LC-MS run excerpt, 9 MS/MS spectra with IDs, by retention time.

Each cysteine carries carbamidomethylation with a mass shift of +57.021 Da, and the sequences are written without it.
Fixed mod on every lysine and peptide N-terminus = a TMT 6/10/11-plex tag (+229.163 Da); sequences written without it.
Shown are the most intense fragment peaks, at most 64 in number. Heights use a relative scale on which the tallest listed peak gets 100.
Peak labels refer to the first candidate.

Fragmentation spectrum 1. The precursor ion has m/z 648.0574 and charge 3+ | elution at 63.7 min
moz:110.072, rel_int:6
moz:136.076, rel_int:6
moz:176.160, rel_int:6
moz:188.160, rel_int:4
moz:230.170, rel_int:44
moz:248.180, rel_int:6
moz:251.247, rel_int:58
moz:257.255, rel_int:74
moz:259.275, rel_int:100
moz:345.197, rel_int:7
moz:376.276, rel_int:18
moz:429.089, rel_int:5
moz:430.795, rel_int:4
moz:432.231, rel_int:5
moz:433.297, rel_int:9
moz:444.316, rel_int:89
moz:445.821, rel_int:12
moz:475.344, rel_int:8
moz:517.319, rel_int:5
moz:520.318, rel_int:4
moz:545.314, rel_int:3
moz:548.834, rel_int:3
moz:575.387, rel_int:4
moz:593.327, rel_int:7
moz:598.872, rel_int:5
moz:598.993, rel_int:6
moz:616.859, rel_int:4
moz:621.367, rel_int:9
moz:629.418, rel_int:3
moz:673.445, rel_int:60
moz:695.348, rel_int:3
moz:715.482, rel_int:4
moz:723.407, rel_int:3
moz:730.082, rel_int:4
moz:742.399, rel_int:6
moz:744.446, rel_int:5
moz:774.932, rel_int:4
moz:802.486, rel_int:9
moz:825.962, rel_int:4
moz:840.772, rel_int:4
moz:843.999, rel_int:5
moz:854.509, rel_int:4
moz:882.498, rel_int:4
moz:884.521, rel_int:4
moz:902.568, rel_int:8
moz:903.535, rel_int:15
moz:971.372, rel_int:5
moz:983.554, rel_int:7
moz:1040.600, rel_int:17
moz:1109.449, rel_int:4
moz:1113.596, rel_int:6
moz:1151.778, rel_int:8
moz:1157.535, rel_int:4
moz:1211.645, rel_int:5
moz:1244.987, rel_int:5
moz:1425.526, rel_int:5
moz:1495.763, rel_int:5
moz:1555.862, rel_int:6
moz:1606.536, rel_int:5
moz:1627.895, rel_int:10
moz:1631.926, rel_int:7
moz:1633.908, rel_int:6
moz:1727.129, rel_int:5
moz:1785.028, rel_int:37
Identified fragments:
  110.072 immonium H
  230.170 intact tag
  345.197 b1
  376.276 y1
  432.231 b2
  475.344 y2
  517.319 a3
  520.318 b5++
  545.314 b3
  673.445 y4
  802.486 y5
  902.568 b4
  903.535 y6
  1040.600 y7
Rank 1: DSLKHTEPTVK
Assignment confidence: 99%

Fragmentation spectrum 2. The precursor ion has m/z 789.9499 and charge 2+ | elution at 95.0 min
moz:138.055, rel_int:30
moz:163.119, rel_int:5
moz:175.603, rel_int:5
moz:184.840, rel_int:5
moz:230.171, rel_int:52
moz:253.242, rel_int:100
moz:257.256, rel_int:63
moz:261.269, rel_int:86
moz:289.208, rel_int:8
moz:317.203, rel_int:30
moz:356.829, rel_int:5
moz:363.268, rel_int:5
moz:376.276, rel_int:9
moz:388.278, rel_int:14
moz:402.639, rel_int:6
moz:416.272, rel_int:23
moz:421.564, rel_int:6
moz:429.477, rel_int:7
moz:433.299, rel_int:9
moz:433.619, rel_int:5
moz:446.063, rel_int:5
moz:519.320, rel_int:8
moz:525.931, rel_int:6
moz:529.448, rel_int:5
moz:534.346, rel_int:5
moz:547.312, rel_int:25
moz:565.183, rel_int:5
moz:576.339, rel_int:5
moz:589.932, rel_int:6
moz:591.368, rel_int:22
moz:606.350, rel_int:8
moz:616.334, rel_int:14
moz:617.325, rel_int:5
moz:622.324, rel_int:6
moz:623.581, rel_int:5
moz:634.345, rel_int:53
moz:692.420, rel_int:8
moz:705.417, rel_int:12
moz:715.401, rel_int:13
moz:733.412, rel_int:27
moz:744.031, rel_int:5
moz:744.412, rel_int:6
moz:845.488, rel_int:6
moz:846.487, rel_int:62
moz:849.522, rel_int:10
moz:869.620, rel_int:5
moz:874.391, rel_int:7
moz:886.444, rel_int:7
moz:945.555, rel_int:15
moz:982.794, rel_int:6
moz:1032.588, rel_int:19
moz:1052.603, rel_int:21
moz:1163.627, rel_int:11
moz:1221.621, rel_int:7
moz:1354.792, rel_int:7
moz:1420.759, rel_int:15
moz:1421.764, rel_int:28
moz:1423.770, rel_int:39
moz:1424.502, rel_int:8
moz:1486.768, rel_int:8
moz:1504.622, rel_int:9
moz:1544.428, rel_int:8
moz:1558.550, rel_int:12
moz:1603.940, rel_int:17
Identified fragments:
  230.171 intact tag
  289.208 a1
  317.203 b1
  376.276 y1
  388.278 a2
  416.272 b2
  433.299 y2
  519.320 a3
  534.346 y3
  547.312 b3
  591.368 y4
  606.350 a4
  616.334 b4-H2O
  634.345 b4
  692.420 y5
  705.417 a5
  715.401 b5-H2O
  733.412 b5
  846.487 y7
  945.555 y8
  1032.588 y9
  1163.627 y10
Rank 1: SVMSVGPTGTGK
Assignment confidence: 99%

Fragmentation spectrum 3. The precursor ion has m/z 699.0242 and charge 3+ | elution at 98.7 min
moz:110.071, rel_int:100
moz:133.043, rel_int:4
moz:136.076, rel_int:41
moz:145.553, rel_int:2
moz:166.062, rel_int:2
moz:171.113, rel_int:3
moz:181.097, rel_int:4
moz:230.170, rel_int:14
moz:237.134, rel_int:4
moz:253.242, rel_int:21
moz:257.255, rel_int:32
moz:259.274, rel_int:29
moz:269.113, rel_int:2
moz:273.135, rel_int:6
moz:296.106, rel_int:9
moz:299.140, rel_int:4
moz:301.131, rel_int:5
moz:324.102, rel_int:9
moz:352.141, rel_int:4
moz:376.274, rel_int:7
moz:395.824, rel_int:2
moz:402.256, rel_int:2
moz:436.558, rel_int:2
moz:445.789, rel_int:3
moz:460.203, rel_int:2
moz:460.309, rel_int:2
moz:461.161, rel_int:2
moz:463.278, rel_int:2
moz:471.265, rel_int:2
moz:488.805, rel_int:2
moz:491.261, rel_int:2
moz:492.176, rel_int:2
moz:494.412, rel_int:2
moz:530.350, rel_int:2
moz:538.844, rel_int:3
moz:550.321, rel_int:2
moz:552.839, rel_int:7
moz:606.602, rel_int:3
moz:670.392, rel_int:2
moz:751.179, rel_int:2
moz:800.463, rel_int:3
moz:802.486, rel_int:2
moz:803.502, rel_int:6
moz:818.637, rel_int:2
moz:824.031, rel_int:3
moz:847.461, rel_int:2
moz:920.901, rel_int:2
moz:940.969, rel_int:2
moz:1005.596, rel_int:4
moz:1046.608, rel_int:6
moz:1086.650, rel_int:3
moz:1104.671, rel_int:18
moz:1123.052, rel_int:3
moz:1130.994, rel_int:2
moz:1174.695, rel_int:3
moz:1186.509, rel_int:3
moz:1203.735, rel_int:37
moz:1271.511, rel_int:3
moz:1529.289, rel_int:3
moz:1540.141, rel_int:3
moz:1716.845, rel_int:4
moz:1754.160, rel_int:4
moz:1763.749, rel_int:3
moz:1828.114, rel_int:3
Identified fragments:
  110.071 immonium H
  133.043 immonium C(cam)
  136.076 immonium Y
  230.170 intact tag
  237.134 int. VH
  269.113 y2
  273.135 int. HY-CO
  296.106 int. YC-CO
  301.131 int. HY
  324.102 int. YC
  402.256 b3++
  461.161 int. HYC
  552.839 b6++
  803.502 b3
  1005.596 b5
  1086.650 b6-H2O
  1104.671 b6
  1203.735 b7
Rank 1: KTDTTVVHYCYYS
Assignment confidence: 90%

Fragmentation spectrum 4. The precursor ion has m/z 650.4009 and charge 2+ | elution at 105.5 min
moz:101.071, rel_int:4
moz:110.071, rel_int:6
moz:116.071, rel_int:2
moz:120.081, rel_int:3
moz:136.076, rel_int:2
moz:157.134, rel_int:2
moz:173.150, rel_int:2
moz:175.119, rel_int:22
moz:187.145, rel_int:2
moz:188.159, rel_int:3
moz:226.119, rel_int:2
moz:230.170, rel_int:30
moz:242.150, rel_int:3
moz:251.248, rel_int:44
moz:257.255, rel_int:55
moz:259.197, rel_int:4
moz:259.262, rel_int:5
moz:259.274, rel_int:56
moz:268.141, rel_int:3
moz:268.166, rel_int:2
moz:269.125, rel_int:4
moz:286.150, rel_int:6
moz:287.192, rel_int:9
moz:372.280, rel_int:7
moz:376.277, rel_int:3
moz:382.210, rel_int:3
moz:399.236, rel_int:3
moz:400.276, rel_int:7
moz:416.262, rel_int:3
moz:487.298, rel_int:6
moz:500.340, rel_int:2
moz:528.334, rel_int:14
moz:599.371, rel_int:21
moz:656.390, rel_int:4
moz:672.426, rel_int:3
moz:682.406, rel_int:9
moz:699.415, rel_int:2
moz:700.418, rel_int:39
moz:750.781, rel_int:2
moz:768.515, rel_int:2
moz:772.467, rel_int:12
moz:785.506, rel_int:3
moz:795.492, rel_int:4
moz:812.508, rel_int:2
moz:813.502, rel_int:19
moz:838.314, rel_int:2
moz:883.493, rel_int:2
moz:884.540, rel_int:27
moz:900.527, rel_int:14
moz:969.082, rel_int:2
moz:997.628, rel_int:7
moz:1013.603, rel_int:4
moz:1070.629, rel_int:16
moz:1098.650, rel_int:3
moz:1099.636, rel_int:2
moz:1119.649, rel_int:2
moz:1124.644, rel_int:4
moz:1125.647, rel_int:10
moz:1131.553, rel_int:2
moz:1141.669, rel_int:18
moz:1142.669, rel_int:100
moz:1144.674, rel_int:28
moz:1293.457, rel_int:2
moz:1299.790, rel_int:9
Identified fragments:
  101.071 immonium Q
  175.119 y1
  230.170 intact tag
  259.197 a1
  286.150 y2-NH3
  287.192 b1
  372.280 a2
  399.236 y3-NH3
  400.276 b2
  416.262 y3
  487.298 y4
  500.340 a3
  528.334 b3
  599.371 b4
  672.426 a5
  682.406 b5-H2O
  700.418 b5
  772.467 y7
  785.506 a6
  795.492 b6-H2O
  813.502 b6
  883.493 y8-NH3
  884.540 b7
  900.527 y8
  997.628 b8
  1013.603 y9
  1299.790 precursor
Rank 1: GLQATIALQR
Assignment confidence: 99%

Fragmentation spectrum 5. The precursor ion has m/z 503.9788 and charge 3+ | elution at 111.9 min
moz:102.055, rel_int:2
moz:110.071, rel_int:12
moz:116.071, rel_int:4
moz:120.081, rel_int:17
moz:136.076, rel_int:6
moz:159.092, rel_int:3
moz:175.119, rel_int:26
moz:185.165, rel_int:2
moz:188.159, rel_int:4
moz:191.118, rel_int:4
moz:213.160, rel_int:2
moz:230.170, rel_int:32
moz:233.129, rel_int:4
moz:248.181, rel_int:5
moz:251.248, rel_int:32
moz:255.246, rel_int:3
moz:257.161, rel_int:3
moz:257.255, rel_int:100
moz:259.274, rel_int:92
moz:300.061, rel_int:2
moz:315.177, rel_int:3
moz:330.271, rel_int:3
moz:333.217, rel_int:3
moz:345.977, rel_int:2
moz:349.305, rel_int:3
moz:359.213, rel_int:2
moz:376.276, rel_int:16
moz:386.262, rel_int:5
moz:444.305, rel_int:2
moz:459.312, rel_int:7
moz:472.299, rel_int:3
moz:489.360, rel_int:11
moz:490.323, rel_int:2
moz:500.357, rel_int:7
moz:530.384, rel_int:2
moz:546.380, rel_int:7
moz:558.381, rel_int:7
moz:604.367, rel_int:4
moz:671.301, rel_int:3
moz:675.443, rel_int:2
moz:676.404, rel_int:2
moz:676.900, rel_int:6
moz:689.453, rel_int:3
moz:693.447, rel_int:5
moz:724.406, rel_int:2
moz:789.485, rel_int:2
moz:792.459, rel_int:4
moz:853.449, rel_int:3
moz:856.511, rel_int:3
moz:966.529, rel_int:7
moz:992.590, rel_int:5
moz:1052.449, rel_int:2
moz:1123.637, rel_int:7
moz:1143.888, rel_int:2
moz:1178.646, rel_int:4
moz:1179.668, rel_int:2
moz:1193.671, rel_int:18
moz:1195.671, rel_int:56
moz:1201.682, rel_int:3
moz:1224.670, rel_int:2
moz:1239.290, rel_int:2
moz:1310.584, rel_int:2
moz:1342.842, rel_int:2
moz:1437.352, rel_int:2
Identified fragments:
  102.055 immonium E
  136.076 immonium Y
  175.119 y1
  230.170 intact tag
  257.161 y2-NH3
  333.217 a1
  500.357 y4
  792.459 y6
  1123.637 b5
Rank 1: MKYELLVR
Assignment confidence: 90%

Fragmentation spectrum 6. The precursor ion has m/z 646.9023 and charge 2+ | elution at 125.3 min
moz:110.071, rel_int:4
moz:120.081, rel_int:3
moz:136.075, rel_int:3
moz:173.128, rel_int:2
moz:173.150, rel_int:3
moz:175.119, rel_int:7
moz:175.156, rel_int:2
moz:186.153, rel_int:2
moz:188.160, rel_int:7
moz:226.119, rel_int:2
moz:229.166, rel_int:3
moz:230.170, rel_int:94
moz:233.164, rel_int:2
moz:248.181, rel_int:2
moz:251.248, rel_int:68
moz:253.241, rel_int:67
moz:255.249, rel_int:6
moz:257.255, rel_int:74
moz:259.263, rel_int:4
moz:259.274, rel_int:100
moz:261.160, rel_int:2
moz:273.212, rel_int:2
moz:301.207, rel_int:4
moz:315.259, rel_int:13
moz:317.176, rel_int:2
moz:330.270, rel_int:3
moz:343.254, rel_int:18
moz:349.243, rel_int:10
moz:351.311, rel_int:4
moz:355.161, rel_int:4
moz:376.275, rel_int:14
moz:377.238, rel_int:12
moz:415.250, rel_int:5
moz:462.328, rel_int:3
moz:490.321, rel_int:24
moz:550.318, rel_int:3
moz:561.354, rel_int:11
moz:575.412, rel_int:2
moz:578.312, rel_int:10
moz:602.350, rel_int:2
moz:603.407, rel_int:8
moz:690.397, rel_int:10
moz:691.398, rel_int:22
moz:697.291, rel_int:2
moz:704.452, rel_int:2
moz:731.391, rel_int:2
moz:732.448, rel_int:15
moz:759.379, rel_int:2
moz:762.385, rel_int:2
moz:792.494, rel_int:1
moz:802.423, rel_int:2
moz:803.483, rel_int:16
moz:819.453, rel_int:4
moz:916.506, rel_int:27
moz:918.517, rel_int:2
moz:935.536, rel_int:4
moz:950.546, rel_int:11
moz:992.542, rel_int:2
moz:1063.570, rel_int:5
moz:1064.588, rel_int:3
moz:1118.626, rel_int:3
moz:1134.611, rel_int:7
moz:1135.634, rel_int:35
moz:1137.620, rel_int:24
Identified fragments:
  120.081 immonium F
  230.170 intact tag
  315.259 a1
  343.254 b1
  376.275 y1
  462.328 a2
  490.321 b2
  561.354 y3
  575.412 a3
  603.407 b3
  690.397 y4
  704.452 a4
  732.448 b4
  803.483 b5
  950.546 y6
Rank 1: LFIEANK
Assignment confidence: 98%

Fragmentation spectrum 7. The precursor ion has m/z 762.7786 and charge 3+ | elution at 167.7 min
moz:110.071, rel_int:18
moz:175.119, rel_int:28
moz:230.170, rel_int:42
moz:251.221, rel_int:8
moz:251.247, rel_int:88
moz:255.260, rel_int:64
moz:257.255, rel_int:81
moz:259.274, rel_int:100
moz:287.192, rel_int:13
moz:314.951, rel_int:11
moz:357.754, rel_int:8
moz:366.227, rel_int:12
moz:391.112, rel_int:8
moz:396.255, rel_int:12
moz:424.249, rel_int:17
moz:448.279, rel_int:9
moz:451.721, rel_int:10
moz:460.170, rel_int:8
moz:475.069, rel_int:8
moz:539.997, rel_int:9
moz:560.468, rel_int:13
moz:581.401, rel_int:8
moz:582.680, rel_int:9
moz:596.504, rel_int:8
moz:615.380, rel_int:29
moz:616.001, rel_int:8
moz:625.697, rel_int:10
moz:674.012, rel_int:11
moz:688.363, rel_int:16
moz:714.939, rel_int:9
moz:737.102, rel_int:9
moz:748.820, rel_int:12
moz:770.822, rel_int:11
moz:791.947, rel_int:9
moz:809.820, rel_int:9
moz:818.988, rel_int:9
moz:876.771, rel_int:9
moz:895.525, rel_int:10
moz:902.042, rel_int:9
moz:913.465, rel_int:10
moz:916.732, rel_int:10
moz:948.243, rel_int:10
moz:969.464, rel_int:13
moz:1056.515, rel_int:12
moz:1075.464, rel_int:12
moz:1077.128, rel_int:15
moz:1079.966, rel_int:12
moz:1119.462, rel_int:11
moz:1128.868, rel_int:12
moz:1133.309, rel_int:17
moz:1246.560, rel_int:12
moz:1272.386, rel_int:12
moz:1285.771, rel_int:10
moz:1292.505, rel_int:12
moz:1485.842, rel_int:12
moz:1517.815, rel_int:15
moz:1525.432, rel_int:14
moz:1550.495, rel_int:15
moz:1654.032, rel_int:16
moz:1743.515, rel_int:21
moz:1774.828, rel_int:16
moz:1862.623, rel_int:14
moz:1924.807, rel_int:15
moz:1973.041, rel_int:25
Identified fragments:
  110.071 immonium H
  175.119 y1
  230.170 intact tag
  287.192 b1
  396.255 a2
  424.249 b2
  615.380 y5
  688.363 b4
  714.939 y10++
Rank 1: GHYTIGKEIVDLVLDR
Assignment confidence: 90%

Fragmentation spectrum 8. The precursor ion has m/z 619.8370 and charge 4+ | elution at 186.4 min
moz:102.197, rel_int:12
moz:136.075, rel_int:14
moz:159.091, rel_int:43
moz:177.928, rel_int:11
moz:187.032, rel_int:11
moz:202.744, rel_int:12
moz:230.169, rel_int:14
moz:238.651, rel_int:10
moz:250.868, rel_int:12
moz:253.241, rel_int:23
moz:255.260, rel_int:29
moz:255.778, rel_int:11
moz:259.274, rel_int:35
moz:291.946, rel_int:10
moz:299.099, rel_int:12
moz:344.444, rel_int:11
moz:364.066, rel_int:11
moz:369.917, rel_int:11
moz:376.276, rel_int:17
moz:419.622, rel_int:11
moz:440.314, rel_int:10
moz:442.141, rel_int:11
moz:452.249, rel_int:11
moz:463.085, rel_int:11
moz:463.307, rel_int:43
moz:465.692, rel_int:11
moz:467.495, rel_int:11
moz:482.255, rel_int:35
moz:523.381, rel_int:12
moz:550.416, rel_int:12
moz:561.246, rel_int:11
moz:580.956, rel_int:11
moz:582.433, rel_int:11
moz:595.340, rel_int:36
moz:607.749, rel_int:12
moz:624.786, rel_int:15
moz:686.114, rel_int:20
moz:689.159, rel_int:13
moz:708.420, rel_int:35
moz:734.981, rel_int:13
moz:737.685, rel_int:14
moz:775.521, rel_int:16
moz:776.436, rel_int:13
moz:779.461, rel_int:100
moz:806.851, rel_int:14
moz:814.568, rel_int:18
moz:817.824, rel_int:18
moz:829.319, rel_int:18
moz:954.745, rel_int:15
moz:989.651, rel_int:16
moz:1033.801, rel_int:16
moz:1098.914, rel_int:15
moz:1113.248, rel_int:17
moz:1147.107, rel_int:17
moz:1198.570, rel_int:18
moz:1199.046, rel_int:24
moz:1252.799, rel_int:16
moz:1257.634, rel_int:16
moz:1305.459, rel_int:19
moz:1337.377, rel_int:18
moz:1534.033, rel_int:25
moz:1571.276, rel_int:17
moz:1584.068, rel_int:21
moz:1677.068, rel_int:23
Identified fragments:
  136.075 immonium Y
  159.091 immonium W
  230.169 intact tag
  376.276 y1
  463.307 y2
  482.255 b2
  595.340 b3
  708.420 b4
  779.461 b5
Rank 1: HDILAWLNDSIQTNYSK
Assignment confidence: 90%

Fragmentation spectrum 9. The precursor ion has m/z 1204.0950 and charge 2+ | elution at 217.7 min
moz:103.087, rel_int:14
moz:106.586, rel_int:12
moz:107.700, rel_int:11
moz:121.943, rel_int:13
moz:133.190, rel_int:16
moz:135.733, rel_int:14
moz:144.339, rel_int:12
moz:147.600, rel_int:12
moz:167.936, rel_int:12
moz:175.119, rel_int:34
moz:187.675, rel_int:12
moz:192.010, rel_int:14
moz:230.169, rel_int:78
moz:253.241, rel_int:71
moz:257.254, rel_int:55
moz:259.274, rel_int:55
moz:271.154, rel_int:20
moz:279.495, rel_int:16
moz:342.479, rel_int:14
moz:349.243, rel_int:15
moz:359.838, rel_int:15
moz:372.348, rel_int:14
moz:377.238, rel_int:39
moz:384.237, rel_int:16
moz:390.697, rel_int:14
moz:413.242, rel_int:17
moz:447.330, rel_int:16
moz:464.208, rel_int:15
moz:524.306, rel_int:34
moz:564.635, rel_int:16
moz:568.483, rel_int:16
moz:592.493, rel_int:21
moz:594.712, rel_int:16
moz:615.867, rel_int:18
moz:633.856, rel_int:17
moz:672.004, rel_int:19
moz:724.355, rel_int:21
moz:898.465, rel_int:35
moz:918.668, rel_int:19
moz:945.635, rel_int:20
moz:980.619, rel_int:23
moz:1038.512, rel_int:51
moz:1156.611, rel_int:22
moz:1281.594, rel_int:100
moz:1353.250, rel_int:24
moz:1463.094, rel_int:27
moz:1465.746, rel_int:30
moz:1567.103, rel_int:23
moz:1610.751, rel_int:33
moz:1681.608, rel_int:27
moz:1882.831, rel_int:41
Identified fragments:
  175.119 y1
  230.169 intact tag
  349.243 a1
  377.238 b1
  464.208 y4
  524.306 b2
  724.355 y6
  898.465 b5
  1038.512 y10
  1281.594 y12
  1610.751 y15
Rank 1: FFLCTLDNEGGSLFLSSDR
Assignment confidence: 99%

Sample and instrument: This one is from Mytilus galloprovincialis. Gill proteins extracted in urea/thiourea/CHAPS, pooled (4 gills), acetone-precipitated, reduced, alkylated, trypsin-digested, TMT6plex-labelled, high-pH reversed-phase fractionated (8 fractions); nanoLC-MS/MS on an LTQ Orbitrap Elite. Sample conditions: run type: fraction series; material: gills; mixed conditions: control, solvent control (acetone) and TDCPP 10 µg/L at 7 and 28 days; extract: high pH reversed-phase peptide fraction; fraction: fraction 7. The peptides come from proteins digested with trypsin. Data were collected on LTQ Orbitrap Elite.